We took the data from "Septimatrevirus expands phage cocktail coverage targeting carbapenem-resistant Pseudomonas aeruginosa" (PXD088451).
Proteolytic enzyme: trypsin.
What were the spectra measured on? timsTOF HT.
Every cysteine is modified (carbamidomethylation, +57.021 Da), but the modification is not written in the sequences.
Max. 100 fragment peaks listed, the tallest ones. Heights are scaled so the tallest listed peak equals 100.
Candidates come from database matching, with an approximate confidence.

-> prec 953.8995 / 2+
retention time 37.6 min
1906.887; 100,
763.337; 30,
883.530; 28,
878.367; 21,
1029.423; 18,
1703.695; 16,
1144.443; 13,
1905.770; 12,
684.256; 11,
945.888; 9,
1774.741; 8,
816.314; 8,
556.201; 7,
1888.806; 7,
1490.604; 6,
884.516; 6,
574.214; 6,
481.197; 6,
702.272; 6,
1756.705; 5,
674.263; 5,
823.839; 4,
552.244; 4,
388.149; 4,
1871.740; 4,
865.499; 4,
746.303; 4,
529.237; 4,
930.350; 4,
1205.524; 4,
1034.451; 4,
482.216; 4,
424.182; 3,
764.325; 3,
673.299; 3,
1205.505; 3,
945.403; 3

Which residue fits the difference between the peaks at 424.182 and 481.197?
The spacing of 57.015 matches glycine (G), whose residue mass is 57.021.

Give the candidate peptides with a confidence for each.
GGDASGEGANGGVDPNAGYGAN
Probability correct: 0.99
Other possibilities: -

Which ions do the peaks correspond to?
388.149 -> b5; 424.182 -> y4; 481.197 -> y5; 552.244 -> y6; 556.201 -> b7-H2O; 574.214 -> b7; 684.256 -> b9-H2O; 702.272 -> b9; 746.303 -> y8-NH3; 763.337 -> y8; 816.314 -> b10; 878.367 -> y9; 930.350 -> b12; 1029.423 -> b13; 1034.451 -> y11; 1144.443 -> b14; 1205.524 -> y13; 1703.695 -> b20; 1756.705 -> b21-H2O; 1774.741 -> b21